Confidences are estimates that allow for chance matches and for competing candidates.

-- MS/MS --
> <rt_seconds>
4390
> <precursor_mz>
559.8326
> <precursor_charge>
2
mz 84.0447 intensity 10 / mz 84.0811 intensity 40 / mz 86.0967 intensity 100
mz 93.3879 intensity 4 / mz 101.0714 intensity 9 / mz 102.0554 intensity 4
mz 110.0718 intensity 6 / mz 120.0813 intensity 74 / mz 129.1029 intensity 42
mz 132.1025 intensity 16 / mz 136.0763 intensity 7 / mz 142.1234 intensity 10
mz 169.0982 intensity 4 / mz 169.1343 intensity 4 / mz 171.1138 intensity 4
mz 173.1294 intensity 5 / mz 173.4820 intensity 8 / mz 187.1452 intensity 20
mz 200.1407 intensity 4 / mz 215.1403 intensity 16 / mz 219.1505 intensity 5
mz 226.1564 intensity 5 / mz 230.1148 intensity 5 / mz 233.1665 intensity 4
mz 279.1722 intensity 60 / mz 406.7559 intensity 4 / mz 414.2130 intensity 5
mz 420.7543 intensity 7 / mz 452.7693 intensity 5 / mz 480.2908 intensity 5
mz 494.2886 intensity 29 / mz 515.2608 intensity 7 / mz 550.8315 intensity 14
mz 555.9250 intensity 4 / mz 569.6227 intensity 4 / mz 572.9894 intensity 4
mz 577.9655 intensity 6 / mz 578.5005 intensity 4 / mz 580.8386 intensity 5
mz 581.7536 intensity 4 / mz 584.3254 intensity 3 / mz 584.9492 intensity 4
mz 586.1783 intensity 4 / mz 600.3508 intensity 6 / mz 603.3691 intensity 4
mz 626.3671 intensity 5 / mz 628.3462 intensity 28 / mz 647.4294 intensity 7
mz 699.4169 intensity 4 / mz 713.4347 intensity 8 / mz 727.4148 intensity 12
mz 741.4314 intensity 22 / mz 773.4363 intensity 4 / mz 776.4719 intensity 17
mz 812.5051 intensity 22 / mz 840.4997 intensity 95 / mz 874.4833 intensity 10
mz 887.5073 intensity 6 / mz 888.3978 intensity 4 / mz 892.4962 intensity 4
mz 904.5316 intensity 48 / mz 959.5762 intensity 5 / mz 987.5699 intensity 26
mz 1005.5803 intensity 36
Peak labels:
mz,ion
132.1025,y1
279.1722,y2
647.4294,y5
776.4719,y6
904.5316,y7
452.7693,y7^2
1005.5803,y8
215.1403,b2
628.3462,b5
741.4314,b6
840.4997,b7
420.7543,b7^2
987.5699,b8
494.2886,b8^2
887.5073,y7-NH3
187.1452,a2
600.3508,a5
713.4347,a6
812.5051,a7
959.5762,a8
550.8315,p-H2O^2
230.1148,int. TQ
414.2130,int. QER
515.2608,int. TQER
84.0447,imm. E-H2O
86.0967,imm. L/I
101.0714,imm. Q
102.0554,imm. E
120.0813,imm. F
Possible peptides:
#1 ITQERIVFL (prob. 99%)
PTMs: none | Elemental formula: C52H87N13O14 | Mass error: +1.0 ppm | Explained intensity: 74% | Backbone bonds with an ion: 8 of 8 | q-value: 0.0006 | Order taken from the database: none

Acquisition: Origin (species): Homo sapiens. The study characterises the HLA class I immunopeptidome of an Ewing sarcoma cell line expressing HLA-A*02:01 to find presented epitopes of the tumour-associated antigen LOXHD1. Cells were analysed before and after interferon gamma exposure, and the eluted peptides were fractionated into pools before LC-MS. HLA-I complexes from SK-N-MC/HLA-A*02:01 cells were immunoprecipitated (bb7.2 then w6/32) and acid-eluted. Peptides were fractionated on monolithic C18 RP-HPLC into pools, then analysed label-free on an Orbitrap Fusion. Experimental condition: run type: fraction series; strain: SK-N-MC expressing HLA-A*02:01; material: cells; health: Ewing sarcoma; treatment: interferon gamma; dose: 100 IU/mL; time: 24 h; extract: HLA class I peptides (bb7.2 immunoprecipitation); fraction: 8. Data were acquired on peptides that had not been treated with a protease. For these measurements the instrument was Orbitrap Fusion and fragmentation was done by HCD.